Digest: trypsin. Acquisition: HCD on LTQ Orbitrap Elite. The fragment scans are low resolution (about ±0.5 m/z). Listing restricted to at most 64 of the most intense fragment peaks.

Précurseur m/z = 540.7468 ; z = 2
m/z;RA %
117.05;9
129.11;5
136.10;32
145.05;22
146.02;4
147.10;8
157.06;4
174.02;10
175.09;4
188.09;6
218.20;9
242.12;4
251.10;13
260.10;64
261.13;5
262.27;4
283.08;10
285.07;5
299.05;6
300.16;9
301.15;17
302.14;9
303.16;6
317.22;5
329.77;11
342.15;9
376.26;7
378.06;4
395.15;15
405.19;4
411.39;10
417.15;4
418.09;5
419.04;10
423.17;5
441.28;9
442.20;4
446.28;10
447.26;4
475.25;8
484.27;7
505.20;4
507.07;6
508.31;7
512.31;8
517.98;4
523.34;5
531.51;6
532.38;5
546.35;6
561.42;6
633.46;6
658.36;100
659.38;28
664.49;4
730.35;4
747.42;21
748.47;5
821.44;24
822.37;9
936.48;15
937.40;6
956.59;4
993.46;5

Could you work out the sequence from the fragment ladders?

The precursor, m/z 540.7468 with charge state 2+, has neutral mass 1079.479 Da.

Take water plus a proton (19.018) as the start and read the y series from the C-terminus:
y1 147.10: +128.08 = K/Q
y2 218.20: +71.10 = A
y3 317.22: +99.02 = V
y4 446.28: +129.06 = E
y5 561.42: +115.14 = D
y6 658.36: +96.94 = P
y7 821.44: +163.08 = Y
y8 936.48: +115.04 = D
y9 993.46: +56.98 = G
Last y ion to whole peptide (MH+): 87.03 = S

With a proton (1.007) as the starting point, the b ladder from the N-terminus reads:
b2 145.05: +144.04 = a gap, perhaps G + S
b3 260.10: +115.05 = D
b4 423.17: +163.07 = Y

Matched peptide: SGDYPDEVAK. Calculated mass: 1079.477 Da. These steps cannot tell K from Q.

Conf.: near certain, 99%
Labelled peaks:
ion	m/z
y1+	147.10
y2+	218.20
y3+	317.22
y4+	446.28
y5+	561.42
y6+	658.36
y6++	329.77
y7+	821.44
y7++	411.39
y8+	936.48
y9+	993.46
b2+	145.05
b3+	260.10
b4+	423.17
y1-H2O+	129.11
y3-NH3+	300.16
b3-H2O+	242.12
b4-H2O+	405.19
a2+	117.05
a4+	395.15
imm(Y)	136.10
y4+ iso1	447.26
y6+ iso1	659.38
y7+ iso1	822.37
y8+ iso1	937.40